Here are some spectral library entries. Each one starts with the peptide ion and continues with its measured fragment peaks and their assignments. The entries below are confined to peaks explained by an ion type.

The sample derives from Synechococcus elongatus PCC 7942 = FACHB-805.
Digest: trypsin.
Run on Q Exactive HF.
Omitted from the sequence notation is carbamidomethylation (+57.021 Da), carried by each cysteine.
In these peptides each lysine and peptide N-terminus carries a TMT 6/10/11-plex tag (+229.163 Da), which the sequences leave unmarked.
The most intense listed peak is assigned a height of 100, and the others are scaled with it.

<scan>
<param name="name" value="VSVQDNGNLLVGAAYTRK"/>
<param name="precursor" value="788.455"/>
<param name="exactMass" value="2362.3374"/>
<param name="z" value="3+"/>
<ms2>
  <Peak Mz="136.08" int="5.1" label="imm Y"/>
  <Peak Mz="230.17" int="100.0" label="tag ion"/>
  <Peak Mz="301.24" int="10.1" label="a1"/>
  <Peak Mz="329.24" int="12.7" label="b1"/>
  <Peak Mz="376.28" int="13.3" label="y1"/>
  <Peak Mz="416.27" int="9.3" label="b2"/>
  <Peak Mz="487.34" int="3.8" label="a3"/>
  <Peak Mz="515.34" int="9.8" label="b3"/>
  <Peak Mz="643.40" int="8.7" label="b4"/>
  <Peak Mz="758.42" int="11.3" label="b5"/>
  <Peak Mz="803.47" int="7.3" label="y13^2"/>
  <Peak Mz="974.54" int="5.9" label="y16^2"/>
  <Peak Mz="978.56" int="6.2" label="y7-NH3"/>
  <Peak Mz="995.58" int="16.4" label="y7"/>
  <Peak Mz="1043.53" int="11.5" label="b8"/>
  <Peak Mz="1077.63" int="4.5" label="y8-NH3"/>
  <Peak Mz="1094.66" int="11.6" label="y8"/>
  <Peak Mz="1156.62" int="4.6" label="b9"/>
  <Peak Mz="1207.74" int="8.2" label="y9"/>
</ms2>
</scan>
Conf.: 99%

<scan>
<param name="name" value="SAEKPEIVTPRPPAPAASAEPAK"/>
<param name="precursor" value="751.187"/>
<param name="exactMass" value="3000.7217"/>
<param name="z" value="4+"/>
<ms2>
  <Peak Mz="141.10" int="9.1" label="int. PA-CO"/>
  <Peak Mz="169.10" int="11.5" label="int. PA"/>
  <Peak Mz="230.17" int="91.3" label="tag ion"/>
  <Peak Mz="240.13" int="7.2" label="int. APA"/>
  <Peak Mz="266.15" int="10.5" label="int. PPA"/>
  <Peak Mz="272.69" int="22.3" label="y3^2"/>
  <Peak Mz="317.20" int="11.1" label="b1"/>
  <Peak Mz="376.28" int="41.8" label="y1"/>
  <Peak Mz="388.24" int="11.8" label="b2"/>
  <Peak Mz="437.77" int="27.8" label="b4^2"/>
  <Peak Mz="447.31" int="19.8" label="y2"/>
  <Peak Mz="517.28" int="21.4" label="b3"/>
  <Peak Mz="544.37" int="100.0" label="y3"/>
  <Peak Mz="550.82" int="33.5" label="b6^2"/>
  <Peak Mz="607.36" int="17.1" label="b7^2"/>
  <Peak Mz="655.40" int="5.9" label="y4-H2O"/>
  <Peak Mz="656.90" int="15.6" label="b8^2"/>
  <Peak Mz="668.38" int="9.0" label="y12^2"/>
  <Peak Mz="673.41" int="11.9" label="y4"/>
  <Peak Mz="707.42" int="14.9" label="b9^2"/>
  <Peak Mz="744.44" int="12.7" label="y5"/>
  <Peak Mz="746.69" int="6.3" label="precursor-H2O^4"/>
  <Peak Mz="746.94" int="12.5" label="precursor-NH3^4"/>
  <Peak Mz="753.44" int="10.8" label="b18^3"/>
  <Peak Mz="777.11" int="9.0" label="b19^3"/>
  <Peak Mz="794.95" int="7.9" label="y14^2"/>
  <Peak Mz="820.13" int="24.5" label="b20^3"/>
  <Peak Mz="825.49" int="16.1" label="b11-NH3^2"/>
  <Peak Mz="831.48" int="9.6" label="y6"/>
  <Peak Mz="845.48" int="7.8" label="y15^2"/>
  <Peak Mz="874.54" int="8.2" label="b4"/>
  <Peak Mz="895.01" int="9.7" label="y16^2"/>
  <Peak Mz="902.52" int="5.9" label="y7"/>
  <Peak Mz="1064.60" int="19.7" label="y19^2"/>
  <Peak Mz="1070.61" int="11.0" label="y9"/>
  <Peak Mz="1165.17" int="6.7" label="b19^2"/>
  <Peak Mz="1229.69" int="15.4" label="b20^2"/>
  <Peak Mz="1335.75" int="9.0" label="y12"/>
</ms2>
</scan>
Conf.: 99%

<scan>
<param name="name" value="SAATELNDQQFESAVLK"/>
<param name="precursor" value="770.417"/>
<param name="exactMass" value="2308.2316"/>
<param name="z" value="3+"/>
<ms2>
  <Peak Mz="120.08" int="43.7" label="imm F"/>
  <Peak Mz="228.13" int="9.8" label="int. LN"/>
  <Peak Mz="230.08" int="11.2" label="int. ND"/>
  <Peak Mz="230.17" int="90.8" label="tag ion"/>
  <Peak Mz="244.09" int="19.2" label="int. DQ"/>
  <Peak Mz="257.12" int="13.9" label="int. QQ"/>
  <Peak Mz="277.12" int="12.1" label="int. FE"/>
  <Peak Mz="343.16" int="9.7" label="int. LND"/>
  <Peak Mz="376.28" int="100.0" label="y1"/>
  <Peak Mz="388.24" int="16.1" label="b2"/>
  <Peak Mz="459.28" int="32.7" label="b3"/>
  <Peak Mz="489.36" int="85.2" label="y2"/>
  <Peak Mz="542.31" int="8.4" label="b4-H2O"/>
  <Peak Mz="560.32" int="30.8" label="b4"/>
  <Peak Mz="588.43" int="45.7" label="y3"/>
  <Peak Mz="659.47" int="25.0" label="y4"/>
  <Peak Mz="661.37" int="11.9" label="a5"/>
  <Peak Mz="671.36" int="7.9" label="b5-H2O"/>
  <Peak Mz="689.37" int="98.0" label="b5"/>
  <Peak Mz="746.50" int="36.4" label="y5"/>
  <Peak Mz="802.45" int="45.3" label="b6"/>
  <Peak Mz="875.54" int="20.6" label="y6"/>
  <Peak Mz="916.49" int="27.7" label="b7"/>
  <Peak Mz="1022.61" int="17.1" label="y7"/>
  <Peak Mz="1031.52" int="32.0" label="b8"/>
  <Peak Mz="1159.58" int="16.1" label="b9"/>
</ms2>
</scan>
Conf.: 99%